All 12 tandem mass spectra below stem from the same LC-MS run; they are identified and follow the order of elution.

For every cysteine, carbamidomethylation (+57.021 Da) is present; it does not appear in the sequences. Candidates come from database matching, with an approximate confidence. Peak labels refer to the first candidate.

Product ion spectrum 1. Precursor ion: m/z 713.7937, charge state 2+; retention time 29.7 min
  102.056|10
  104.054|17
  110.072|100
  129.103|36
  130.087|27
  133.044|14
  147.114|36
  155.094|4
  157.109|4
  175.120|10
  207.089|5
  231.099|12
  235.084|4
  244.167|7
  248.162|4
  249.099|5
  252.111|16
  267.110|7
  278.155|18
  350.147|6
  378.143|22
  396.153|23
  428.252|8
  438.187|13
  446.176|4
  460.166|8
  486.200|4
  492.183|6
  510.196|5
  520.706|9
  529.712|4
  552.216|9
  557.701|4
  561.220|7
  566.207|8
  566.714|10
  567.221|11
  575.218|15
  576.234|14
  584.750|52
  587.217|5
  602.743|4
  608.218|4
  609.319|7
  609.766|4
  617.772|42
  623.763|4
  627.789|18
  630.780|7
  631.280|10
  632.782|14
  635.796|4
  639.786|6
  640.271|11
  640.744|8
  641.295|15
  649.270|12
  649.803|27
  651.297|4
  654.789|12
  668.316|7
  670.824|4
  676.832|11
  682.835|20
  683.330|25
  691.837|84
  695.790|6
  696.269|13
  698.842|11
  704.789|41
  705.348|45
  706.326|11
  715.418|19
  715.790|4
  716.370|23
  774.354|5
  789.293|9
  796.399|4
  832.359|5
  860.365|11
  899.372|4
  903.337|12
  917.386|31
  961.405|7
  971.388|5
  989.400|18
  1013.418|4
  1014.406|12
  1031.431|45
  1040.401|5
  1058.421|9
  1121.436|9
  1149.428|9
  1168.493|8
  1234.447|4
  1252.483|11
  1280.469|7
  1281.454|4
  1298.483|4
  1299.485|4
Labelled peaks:
  102.06 a1
  104.05 imm. M
  110.07 imm. H
  129.10 y1-H2O
  130.09 y1-NH3
  133.04 imm. C(cam)
  147.11 y1
  231.10 a2
  249.10 int EH-H2O
  252.11 int HN
  267.11 int EH
  278.16 y2
  378.14 b3-H2O
  396.15 b3
  438.19 y3
  486.20 b9-H2O++
  492.18 b4-H2O
  510.20 b4
  567.22 b5
  575.22 b10++
  576.23 y10-NH3++
  584.75 y10++
  640.27 y11-H2O++
  640.74 b11++
  649.27 y11++
  704.79 precursor-H2O++
  860.37 y7
  899.37 y8-H2O
  917.39 y8
  961.41 a9
  971.39 b9-H2O
  989.40 b9
  1013.42 y9-H2O
  1014.41 y9-NH3
  1031.43 y9
  1121.44 a10
  1149.43 b10
  1168.49 y10
  1252.48 a11
  1280.47 b11
Peptide matches:
1) EEHNGGTLECMK plus a sodium ion in place of a proton (+21.982 Da), site not determined (fairly confident)

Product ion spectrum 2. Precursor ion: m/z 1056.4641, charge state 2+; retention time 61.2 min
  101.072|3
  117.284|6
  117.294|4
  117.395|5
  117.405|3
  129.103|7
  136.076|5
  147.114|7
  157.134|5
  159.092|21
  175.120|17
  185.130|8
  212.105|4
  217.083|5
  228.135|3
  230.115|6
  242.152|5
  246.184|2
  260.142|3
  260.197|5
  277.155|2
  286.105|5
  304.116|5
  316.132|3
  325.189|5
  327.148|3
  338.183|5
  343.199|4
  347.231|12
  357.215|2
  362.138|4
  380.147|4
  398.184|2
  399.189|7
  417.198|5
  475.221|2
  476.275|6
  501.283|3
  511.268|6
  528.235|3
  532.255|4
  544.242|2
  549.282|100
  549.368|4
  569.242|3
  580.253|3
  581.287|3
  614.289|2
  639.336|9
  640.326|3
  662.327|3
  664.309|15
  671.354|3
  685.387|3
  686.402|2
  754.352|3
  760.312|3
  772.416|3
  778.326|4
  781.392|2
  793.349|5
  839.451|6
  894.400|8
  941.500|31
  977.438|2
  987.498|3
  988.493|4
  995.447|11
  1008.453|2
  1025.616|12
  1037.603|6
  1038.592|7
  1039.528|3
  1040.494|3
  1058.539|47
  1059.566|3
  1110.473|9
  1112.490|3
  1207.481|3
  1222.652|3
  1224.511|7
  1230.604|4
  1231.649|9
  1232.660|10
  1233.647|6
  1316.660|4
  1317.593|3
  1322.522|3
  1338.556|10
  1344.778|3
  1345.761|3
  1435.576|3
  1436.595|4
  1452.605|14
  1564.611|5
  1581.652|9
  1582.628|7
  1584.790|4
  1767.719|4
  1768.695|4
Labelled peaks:
  136.08 imm. Y
  157.13 a2
  159.09 imm. W
  175.12 y1
  185.13 b2
  212.11 int PN
  217.08 int DT
  230.12 int AGT
  242.15 b3
  316.13 int WE
  325.19 b4-H2O
  338.18 y2
  343.20 b4
  511.27 b5-H2O
  532.26 y4-NH3
  549.28 y4
  664.31 y5
  754.35 b7-H2O
  793.35 y6
  894.40 y7
  977.44 y8-H2O
  995.45 y8
  1110.47 y9
  1207.48 y10-NH3
  1224.51 y10
  1317.59 b12
  1338.56 y11
  1435.58 y12-NH3
  1452.61 y12
  1564.61 y13-NH3
  1581.65 y13
  1767.72 y14
Peptide matches:
1) LAGTWENNNDTTEDPNYR selected as M+2 (confident)
Modifications: none | Elemental formula: C88H128N26O35 | Calculated monoisotopic mass: 2108.9035 Da | Explained intensity: 47%

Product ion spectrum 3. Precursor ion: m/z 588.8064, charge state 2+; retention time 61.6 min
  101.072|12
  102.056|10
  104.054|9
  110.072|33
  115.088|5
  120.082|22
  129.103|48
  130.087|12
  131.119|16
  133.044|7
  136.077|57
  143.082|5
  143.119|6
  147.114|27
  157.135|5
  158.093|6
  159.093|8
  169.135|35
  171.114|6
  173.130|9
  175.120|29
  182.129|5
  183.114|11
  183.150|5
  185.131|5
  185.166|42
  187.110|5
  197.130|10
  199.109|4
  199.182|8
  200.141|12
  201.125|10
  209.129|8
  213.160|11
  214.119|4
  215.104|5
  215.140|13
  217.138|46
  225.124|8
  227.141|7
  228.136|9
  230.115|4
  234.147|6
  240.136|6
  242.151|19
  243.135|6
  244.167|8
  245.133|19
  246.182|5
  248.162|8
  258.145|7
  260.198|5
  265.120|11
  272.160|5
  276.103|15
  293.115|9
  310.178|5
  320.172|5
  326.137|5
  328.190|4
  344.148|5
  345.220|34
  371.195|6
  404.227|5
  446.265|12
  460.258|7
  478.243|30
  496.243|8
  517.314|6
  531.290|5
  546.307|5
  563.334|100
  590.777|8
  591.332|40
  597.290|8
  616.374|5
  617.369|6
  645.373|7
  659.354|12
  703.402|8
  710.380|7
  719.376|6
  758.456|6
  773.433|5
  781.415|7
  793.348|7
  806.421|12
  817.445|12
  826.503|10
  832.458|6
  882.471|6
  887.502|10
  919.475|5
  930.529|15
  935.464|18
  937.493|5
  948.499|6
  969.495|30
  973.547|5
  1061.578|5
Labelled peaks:
  101.07 imm. Q
  102.06 imm. E
  120.08 imm. F
  158.09 y1-NH3
  175.12 y1
  225.12 b2-NH3
  242.15 b2
  371.20 b3
  460.26 y4
  531.29 y5
  659.35 y7
  806.42 y8
  935.46 y9
Peptide matches:
1) LQEFGAAN(deam)GIR (fairly confident)
Modifications: deamidation on N8 | Elemental formula: C51H81N15O17 | Calculated monoisotopic mass: 1175.5935 Da | Explained intensity: 13%

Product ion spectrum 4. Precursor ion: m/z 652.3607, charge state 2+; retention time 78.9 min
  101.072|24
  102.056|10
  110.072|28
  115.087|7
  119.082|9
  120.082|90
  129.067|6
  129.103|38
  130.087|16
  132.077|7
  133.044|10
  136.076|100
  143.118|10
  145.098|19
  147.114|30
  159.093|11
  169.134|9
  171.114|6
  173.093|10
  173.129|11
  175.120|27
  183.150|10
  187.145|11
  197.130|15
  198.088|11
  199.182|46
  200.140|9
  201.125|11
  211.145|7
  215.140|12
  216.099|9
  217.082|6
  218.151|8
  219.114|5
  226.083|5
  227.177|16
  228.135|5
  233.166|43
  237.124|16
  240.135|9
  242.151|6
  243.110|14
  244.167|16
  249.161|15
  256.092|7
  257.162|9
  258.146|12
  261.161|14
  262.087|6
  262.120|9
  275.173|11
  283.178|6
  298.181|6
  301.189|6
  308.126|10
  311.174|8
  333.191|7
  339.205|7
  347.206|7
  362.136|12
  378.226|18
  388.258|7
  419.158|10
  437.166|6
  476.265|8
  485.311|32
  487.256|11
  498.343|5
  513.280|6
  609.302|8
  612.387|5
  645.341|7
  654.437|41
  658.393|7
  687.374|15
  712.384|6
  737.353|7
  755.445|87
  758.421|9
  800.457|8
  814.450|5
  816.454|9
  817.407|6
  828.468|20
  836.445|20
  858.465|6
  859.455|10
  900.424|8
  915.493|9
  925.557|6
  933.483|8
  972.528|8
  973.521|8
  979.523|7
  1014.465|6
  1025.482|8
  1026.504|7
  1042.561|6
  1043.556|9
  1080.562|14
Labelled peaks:
  101.07 imm. Q
  120.08 imm. F
  129.10 y1-H2O
  130.09 y1-NH3
  147.11 y1
  233.17 a2
  257.16 y2-H2O
  258.15 y2-NH3
  261.16 b2
  275.17 y2
  339.21 int PIQ
  347.21 a3
  388.26 y3
  485.31 y4
  687.37 y6
  800.46 y7
  1042.56 y9
  1043.56 y9 isotope
Peptide matches:
1) LFNQISDPIQK selected as M+1 (fairly confident)
Modifications: none | Elemental formula: C59H95N15O18 | Calculated monoisotopic mass: 1301.6980 Da | Explained intensity: 27%

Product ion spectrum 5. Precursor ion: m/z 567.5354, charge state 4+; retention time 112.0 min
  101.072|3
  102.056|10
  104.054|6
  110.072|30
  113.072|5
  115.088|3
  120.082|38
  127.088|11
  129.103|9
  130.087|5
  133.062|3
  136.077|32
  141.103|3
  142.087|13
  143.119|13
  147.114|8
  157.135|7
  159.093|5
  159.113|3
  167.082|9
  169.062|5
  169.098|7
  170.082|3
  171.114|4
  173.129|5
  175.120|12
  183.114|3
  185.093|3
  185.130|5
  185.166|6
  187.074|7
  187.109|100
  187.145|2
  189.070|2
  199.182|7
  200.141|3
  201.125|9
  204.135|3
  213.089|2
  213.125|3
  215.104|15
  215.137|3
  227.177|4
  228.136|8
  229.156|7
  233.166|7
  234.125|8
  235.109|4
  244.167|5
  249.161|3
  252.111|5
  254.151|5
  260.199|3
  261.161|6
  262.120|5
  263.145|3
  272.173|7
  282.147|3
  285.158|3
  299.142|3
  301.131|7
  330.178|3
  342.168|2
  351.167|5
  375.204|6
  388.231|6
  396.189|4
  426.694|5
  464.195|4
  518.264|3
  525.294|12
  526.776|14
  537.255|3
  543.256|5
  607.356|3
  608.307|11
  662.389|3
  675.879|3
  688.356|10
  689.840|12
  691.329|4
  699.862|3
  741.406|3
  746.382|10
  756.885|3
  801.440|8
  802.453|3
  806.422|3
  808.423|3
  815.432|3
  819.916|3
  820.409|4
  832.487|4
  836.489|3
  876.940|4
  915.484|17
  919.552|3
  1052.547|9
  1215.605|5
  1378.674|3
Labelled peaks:
  102.06 imm. E
  110.07 imm. H
  120.08 imm. F
  136.08 imm. Y
  143.12 int GL-CO
  169.06 int EG-H2O
  171.11 int GL
  175.12 y1
  187.07 int EG
  187.11 a2
  200.14 int LN-CO
  215.10 b2
  228.14 int LN
  233.17 int FL-CO
  234.13 int NF-CO
  252.11 int HN
  261.16 int FL
  262.12 int NF
  285.16 int GLN
  301.13 int YH
  375.20 int LNF
  388.23 y3
  464.20 int YYH
  518.26 y8-NH3++
  525.29 y4
  526.78 y8++
  608.31 y9++
  688.36 y5
  689.84 y10++
  746.38 y11++
  801.44 y6
  819.92 y12++
  876.94 y13++
  915.48 y7
  1052.55 y8
  1215.61 y9
  1378.67 y10
Peptide matches:
1) DVEGLNFLYYHNLYHNVR selected as M+1 (confident)
Modifications: none | Elemental formula: C105H148N28O29 | Calculated monoisotopic mass: 2265.0967 Da | Explained intensity: 62%

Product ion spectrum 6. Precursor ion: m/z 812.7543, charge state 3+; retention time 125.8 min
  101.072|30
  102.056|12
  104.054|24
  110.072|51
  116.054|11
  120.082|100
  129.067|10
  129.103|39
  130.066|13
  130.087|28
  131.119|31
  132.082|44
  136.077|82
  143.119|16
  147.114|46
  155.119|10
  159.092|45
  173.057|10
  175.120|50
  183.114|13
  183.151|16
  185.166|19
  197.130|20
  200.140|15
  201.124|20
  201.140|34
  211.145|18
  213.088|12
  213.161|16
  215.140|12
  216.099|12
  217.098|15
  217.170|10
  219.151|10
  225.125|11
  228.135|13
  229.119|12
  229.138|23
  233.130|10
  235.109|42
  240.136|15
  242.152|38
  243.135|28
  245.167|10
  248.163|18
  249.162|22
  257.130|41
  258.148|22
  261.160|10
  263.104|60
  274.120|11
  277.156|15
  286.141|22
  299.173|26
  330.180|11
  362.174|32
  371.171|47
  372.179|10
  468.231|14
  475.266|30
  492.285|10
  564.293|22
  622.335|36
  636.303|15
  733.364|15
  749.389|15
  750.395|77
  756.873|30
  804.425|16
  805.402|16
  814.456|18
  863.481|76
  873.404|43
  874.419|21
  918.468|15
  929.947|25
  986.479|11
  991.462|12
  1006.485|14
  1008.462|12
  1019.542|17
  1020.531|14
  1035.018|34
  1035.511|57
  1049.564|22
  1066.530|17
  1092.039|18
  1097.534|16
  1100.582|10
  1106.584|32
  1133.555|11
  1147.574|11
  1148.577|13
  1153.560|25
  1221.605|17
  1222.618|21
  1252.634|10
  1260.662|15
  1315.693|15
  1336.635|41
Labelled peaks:
  101.07 imm. Q
  102.06 imm. E
  120.08 imm. F
  129.10 y1-H2O
  130.09 y1-NH3
  147.11 y1
  225.13 b2-NH3
  242.15 b2
  248.16 y2
  299.17 b3
  636.30 y5
  749.39 y6
  750.40 y6 isotope
  804.43 y13++
  1006.49 y8
  1153.56 y9
  1252.63 y10
Peptide matches:
1) LQGLADNDKNIVFEQICDITK selected as M+2 (fairly confident)
Modifications: only the fixed ones | Elemental formula: C105H172N28O36S | Calculated monoisotopic mass: 2433.2210 Da | Explained intensity: 22%

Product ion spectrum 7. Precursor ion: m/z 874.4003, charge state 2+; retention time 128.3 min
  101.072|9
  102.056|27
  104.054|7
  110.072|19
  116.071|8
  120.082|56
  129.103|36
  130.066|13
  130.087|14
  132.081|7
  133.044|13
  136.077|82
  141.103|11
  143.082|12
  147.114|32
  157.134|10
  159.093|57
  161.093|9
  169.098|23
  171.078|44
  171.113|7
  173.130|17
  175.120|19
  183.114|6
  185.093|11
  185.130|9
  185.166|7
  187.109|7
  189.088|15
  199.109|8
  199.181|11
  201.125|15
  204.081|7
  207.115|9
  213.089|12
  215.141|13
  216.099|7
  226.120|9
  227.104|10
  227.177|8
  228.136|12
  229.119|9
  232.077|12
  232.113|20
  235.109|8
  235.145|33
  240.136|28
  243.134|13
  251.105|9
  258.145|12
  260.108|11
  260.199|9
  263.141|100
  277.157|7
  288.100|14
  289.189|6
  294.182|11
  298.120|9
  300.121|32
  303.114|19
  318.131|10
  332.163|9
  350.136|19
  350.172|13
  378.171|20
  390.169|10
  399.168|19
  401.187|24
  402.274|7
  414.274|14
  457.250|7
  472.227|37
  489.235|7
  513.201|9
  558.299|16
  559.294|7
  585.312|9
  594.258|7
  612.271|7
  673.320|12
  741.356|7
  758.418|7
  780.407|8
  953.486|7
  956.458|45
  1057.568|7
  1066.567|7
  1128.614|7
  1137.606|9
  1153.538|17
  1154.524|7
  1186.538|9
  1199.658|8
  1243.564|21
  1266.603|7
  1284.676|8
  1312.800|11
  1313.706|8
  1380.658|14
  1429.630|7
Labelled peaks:
  102.06 imm. E
  120.08 imm. F
  129.10 y1-H2O
  130.09 y1-NH3
  136.08 imm. Y
  147.11 y1
  159.09 imm. W
  161.09 a2
  171.08 b2-H2O
  189.09 b2
  277.16 y2-NH3
  294.18 y2
  300.12 b3-H2O
  318.13 b3
  399.17 int PWD
  457.25 y3
  558.30 y4
  673.32 y5
  956.46 y7
  1186.54 y9
  1243.56 y10
  1429.63 y11
Peptide matches:
1) STEWGTEPWDTYFK selected as M+1 (fairly confident)
Modifications: none | Elemental formula: C82H107N17O26 | Calculated monoisotopic mass: 1745.7573 Da | Explained intensity: 37%

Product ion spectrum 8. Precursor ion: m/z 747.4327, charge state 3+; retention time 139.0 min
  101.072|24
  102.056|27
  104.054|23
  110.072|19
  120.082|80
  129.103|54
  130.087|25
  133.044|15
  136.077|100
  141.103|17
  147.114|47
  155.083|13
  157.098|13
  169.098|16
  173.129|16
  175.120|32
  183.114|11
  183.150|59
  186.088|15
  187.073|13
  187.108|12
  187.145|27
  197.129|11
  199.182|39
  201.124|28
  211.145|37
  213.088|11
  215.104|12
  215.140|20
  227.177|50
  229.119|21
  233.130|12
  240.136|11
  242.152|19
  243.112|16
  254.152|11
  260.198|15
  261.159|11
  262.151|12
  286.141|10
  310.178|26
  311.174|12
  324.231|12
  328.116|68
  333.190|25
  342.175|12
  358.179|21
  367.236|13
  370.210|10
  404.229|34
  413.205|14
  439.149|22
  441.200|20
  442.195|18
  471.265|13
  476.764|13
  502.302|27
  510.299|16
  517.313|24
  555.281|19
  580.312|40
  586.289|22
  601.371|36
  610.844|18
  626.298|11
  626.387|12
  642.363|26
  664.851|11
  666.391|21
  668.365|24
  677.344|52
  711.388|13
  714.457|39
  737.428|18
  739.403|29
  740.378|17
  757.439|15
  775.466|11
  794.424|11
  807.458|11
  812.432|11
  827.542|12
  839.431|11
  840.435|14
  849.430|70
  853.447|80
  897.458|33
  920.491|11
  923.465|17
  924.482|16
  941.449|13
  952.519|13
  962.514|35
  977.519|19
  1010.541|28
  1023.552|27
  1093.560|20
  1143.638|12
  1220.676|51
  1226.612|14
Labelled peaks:
  101.07 imm. Q
  129.10 y1-H2O
  130.09 y1-NH3
  136.08 imm. Y
  147.11 y1
  199.18 a2
  227.18 b2
  260.20 y2
  502.30 y4
  601.37 y5
  626.39 b6
  714.46 y6
  807.46 y14++
  827.54 y7
  1143.64 y10
Peptide matches:
1) ILLQSAPPYIDSNLIVNQIK selected as M+1 (fairly confident)
Modifications: none | Elemental formula: C103H171N25O30 | Calculated monoisotopic mass: 2238.2624 Da | Explained intensity: 21%

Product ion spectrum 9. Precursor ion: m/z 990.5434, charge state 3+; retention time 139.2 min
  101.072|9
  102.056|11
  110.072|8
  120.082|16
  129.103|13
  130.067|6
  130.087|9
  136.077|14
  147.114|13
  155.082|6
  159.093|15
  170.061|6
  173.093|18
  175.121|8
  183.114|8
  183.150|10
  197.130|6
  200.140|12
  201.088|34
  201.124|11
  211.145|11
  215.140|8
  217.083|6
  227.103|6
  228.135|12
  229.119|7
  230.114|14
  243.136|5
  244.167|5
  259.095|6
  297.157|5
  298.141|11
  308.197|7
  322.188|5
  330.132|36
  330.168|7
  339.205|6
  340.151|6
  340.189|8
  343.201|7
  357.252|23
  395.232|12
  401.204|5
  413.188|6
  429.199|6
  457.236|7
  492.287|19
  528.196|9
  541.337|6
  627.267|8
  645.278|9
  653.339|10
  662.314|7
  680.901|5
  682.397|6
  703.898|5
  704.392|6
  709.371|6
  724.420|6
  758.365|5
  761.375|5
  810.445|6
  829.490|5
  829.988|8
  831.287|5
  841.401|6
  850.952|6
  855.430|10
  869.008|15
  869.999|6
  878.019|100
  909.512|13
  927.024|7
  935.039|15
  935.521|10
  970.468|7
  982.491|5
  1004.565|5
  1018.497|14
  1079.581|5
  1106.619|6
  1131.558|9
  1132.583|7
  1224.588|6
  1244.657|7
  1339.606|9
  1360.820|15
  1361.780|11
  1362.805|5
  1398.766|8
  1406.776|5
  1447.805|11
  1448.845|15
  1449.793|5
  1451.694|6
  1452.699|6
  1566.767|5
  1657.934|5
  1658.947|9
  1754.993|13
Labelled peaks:
  101.07 imm. Q
  102.06 imm. E
  110.07 imm. H
  129.10 y1-H2O
  130.09 y1-NH3
  147.11 y1
  173.09 a2
  201.09 b2
  308.20 int PPI
  330.13 b3
  330.17 int SEI
  339.21 int PLQ
  343.20 int ITQ
  357.25 y3
  395.23 int PPIS
  401.20 a4
  429.20 b4
  492.29 int PPISP
  627.27 b6-H2O
  645.28 b6
  680.90 y12++
  682.40 y6
  724.42 y13++
  758.37 b7
  810.45 y7
  829.49 y15++
  829.99 y15++ isotope
  841.40 b8-H2O
  869.01 y16-H2O++
  878.02 y16++
  909.51 y8
  935.04 y17++
  1360.82 y12
  1447.81 y13
  1754.99 y16
Peptide matches:
1) AEEVSEITQLNPPISPLQIVQSHTPLK selected as M+1 (fairly confident)
2) AEEVSEITQLN(deam)PPISPLQIVQSHTPLK (doubtful)
Modifications: none | Elemental formula: C132H218N34O43 | Calculated monoisotopic mass: 2967.5917 Da | Explained intensity: 49%

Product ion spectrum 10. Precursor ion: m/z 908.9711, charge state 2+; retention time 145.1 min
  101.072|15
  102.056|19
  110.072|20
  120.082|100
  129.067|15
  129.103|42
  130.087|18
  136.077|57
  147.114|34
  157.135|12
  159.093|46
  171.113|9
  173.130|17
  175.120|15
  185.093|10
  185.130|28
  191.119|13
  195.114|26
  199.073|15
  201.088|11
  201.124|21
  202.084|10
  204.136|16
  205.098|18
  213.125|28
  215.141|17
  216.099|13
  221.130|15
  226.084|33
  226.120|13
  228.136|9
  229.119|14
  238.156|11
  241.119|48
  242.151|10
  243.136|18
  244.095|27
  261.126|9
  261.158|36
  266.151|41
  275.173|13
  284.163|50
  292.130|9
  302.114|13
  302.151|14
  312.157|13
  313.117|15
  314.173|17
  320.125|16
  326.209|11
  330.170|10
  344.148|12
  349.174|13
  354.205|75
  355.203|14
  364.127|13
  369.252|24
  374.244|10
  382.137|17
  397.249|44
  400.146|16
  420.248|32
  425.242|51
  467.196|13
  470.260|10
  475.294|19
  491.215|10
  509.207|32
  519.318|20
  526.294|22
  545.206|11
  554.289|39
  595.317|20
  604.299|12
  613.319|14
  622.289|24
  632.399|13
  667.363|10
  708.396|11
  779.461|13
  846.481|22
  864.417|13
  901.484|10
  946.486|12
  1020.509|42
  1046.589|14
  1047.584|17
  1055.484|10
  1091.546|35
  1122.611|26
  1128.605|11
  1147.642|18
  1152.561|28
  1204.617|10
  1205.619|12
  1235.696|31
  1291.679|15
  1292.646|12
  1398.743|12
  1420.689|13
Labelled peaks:
  102.06 a1
  120.08 imm. F
  129.10 y1-H2O
  130.09 y1-NH3
  136.08 imm. Y
  147.11 y1
  216.10 a2
  226.08 b2-H2O
  244.10 b2
  313.12 b3-H2O
  344.15 int LDD
  374.24 int LFL
  400.15 b4-H2O
  420.25 y4
  491.22 int DDLF
  519.32 y5
  632.40 y6
  779.46 y7
  1122.61 y10
  1235.70 y11
  1398.74 y12
Peptide matches:
1) ENSSYLDDLFLVSSVK selected as M+1 (fairly confident)
Modifications: none | Elemental formula: C81H126N18O29 | Calculated monoisotopic mass: 1814.8938 Da | Explained intensity: 27%

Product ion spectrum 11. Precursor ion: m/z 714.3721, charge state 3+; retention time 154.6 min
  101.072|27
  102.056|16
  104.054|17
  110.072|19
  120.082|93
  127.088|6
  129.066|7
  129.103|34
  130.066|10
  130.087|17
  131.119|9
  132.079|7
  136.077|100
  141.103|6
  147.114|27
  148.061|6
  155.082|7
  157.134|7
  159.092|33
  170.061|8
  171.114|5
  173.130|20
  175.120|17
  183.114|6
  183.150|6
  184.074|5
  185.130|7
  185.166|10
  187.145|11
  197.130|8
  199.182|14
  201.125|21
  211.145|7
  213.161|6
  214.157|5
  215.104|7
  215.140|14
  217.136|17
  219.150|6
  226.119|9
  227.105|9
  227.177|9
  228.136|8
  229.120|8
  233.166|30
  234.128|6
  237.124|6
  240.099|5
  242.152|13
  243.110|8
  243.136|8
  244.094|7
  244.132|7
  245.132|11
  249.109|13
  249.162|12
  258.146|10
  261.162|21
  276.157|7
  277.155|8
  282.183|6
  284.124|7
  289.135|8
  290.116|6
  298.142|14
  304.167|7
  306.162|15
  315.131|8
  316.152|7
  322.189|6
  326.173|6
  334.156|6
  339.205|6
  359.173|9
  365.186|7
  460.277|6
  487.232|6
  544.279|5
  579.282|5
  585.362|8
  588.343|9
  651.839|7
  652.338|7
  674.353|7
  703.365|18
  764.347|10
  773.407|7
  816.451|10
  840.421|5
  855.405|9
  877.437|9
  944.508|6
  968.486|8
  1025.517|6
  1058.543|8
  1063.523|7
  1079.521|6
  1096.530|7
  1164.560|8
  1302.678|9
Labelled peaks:
  101.07 imm. Q
  102.06 imm. E
  120.08 imm. F
  129.10 y1-H2O
  130.07 y2-NH3++
  130.09 y1-NH3
  136.08 imm. Y
  147.11 y1
  233.17 a2
  258.15 y2-H2O
  261.16 b2
  276.16 y2
  298.14 int DSI-H2O
  315.13 int DQA
  316.15 int DSI
  359.17 int PFN
  460.28 y4
  487.23 int PFNQ
  544.28 b5-H2O
  588.34 y5
  651.84 y11++
  652.34 y11++ isotope
  703.37 y6
  816.45 y7
  944.51 y8
  1058.54 y9
  1302.68 y11
Peptide matches:
1) IFVDSIYPFNQLDQAIEK selected as M+1 (confident)
Modifications: none | Elemental formula: C100H150N22O30 | Calculated monoisotopic mass: 2139.0888 Da | Explained intensity: 44%

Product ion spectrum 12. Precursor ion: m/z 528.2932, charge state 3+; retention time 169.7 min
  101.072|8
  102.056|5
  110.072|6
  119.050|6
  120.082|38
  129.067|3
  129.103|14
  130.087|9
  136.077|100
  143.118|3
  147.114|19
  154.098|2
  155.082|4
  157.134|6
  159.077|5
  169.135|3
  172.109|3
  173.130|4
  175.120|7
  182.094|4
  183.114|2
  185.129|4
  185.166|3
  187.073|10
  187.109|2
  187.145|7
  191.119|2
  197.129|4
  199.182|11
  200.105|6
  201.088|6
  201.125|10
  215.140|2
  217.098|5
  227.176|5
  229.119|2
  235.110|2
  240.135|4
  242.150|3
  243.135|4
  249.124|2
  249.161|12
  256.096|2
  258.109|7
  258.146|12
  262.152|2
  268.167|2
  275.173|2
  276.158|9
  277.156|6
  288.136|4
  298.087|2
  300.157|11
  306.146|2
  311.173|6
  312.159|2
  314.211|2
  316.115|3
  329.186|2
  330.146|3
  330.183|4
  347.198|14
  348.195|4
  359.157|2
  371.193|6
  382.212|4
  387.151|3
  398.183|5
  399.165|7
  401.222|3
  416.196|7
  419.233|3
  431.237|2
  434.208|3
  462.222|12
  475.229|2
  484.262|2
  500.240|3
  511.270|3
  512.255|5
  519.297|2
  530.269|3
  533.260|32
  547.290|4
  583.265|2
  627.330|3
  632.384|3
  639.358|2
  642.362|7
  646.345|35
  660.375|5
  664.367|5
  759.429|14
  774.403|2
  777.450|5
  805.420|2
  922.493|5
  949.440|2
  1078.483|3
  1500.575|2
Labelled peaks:
  101.07 a1
  102.06 imm. E
  120.08 imm. F
  129.10 y1-H2O
  130.09 y1-NH3
  136.08 imm. Y
  147.11 y1
  157.13 int IA-CO
  159.08 int AD-CO
  172.11 a2
  173.13 int SL-CO
  182.09 b2-H2O
  183.11 int SL-H2O
  185.13 int IA
  187.07 int AD
  199.18 int LL-CO
  200.11 b2
  201.09 int AE
  201.13 int SL
  217.10 int FS-H2O
  227.18 int LL
  235.11 int FS
  249.16 int LY-CO
  258.11 int ADA
  258.15 y2-H2O
  276.16 y2
  277.16 int LY
  288.14 int AFS-H2O
  300.16 int IAD
  306.15 int AFS
  314.21 int SLL
  316.12 int DAE
  329.19 y3-H2O
  330.15 b3-NH3
  330.18 int FSL-H2O
  347.20 y3
  348.20 int FSL
  371.19 int IADA
  387.15 int ADAE
  416.20 b4-H2O
  419.23 int AFSL
  434.21 b4
  462.22 y4
  519.30 a5
  530.27 b5-NH3
  533.26 y5
  547.29 b5
  632.38 a6
  642.36 b6-H2O
  646.35 y6
  660.38 b6
  759.43 y7
  922.49 y8
Peptide matches:
1) QAFSLLYLIADAEK selected as M+1 (confident)
Modifications: none | Elemental formula: C74H116N16O22 | Calculated monoisotopic mass: 1580.8450 Da | Explained intensity: 77%

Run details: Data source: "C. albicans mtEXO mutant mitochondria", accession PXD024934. Sample source (organism): Candida albicans. Proteolysis: trypsin. The peptide ions were fragmented by HCD; the mass spectrometer was LTQ Orbitrap Elite.